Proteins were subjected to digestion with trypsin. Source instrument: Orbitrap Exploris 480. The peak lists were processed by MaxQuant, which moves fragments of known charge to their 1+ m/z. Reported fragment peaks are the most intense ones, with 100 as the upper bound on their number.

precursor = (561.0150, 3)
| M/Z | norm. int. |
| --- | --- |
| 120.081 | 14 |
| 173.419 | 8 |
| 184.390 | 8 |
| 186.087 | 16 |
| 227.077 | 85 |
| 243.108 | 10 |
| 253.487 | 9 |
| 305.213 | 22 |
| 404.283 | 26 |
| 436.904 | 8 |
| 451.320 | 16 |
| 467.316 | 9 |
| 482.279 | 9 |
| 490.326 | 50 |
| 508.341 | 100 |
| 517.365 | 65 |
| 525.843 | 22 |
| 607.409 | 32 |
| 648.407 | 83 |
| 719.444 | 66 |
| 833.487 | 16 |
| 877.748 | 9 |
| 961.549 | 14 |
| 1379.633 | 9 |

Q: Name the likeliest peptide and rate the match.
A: (tmtpro)-VLMANQLVGK(tmtpro)
Probability correct: 0.99
Alternatives: none close

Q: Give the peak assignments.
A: {"186.087": "AN internal", "243.108": "NQ internal", "305.213": "whole tag", "404.283": "b_1+", "451.320": "y_1+", "508.341": "y_2+", "517.365": "b_2+", "607.409": "y_3+", "648.407": "b_3+", "719.444": "b_4+", "833.487": "b_5+", "961.549": "b_6+"}

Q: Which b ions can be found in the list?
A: b1, b2, b3, b4, b5 and b6.